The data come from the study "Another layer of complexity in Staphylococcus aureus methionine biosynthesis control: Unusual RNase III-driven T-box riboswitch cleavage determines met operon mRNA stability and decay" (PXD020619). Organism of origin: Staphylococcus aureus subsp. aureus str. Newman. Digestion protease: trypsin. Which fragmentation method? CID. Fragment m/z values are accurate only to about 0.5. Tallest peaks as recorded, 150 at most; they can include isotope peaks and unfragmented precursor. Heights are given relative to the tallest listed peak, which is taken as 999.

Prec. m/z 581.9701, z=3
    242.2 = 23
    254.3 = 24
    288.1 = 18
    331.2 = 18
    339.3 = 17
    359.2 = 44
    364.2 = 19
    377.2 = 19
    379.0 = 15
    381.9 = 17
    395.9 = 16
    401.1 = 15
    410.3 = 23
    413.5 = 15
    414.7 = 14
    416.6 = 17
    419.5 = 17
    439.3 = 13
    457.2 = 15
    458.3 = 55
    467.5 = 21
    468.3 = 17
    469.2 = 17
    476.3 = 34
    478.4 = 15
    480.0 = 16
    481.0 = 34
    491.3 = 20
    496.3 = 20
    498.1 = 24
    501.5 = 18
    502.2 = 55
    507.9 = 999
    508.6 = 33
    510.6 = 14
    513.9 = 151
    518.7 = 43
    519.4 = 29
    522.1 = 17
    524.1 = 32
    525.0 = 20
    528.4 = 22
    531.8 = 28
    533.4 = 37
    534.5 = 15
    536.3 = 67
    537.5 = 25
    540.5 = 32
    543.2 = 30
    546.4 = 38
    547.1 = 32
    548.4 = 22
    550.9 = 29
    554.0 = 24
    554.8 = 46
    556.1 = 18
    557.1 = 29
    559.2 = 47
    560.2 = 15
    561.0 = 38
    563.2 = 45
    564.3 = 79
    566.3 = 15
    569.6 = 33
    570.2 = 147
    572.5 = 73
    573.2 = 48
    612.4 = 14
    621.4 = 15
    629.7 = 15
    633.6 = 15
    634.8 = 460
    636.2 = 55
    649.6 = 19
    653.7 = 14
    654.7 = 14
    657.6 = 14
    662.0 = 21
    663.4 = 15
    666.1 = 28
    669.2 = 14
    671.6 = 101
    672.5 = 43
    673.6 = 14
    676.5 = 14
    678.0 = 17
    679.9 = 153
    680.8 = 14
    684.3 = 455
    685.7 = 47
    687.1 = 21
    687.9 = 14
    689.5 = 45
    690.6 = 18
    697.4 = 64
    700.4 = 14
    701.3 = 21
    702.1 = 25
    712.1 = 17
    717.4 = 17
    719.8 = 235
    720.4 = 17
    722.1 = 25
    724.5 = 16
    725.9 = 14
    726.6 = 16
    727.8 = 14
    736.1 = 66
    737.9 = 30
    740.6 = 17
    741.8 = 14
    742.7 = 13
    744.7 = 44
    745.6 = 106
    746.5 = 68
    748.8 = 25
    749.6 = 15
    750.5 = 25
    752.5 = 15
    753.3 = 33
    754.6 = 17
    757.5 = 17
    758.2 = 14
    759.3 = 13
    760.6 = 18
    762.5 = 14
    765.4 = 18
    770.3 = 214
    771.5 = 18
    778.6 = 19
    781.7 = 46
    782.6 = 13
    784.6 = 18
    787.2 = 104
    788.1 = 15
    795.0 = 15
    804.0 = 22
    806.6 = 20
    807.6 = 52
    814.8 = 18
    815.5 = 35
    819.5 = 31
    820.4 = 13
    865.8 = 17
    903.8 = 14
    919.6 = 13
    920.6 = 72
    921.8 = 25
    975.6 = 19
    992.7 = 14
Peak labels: 634.8 = y10(2+) | 684.3 = y11(2+) | 719.8 = y12(2+) | 770.3 = y13(2+) | 513.9 = y13(3+) | 476.3 = b5
Shortlist:
1. GFTAVC[Carbamidomethyl]NPLVNSYK[Label:13C(6)15N(2)]R[Label:13C(6)15N(4)] | 99%
Molecular formula: C64[13C]12H120N16[15N]6O22S; Theoretical neutral mass: 1742.8893 Da; Matched intensity: 23%; Backbone bonds with an ion: 4 of 14; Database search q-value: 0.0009; Measured neutral mass: 1742.888 Da; Order not shown by the fragments: G1-F2, C6-R15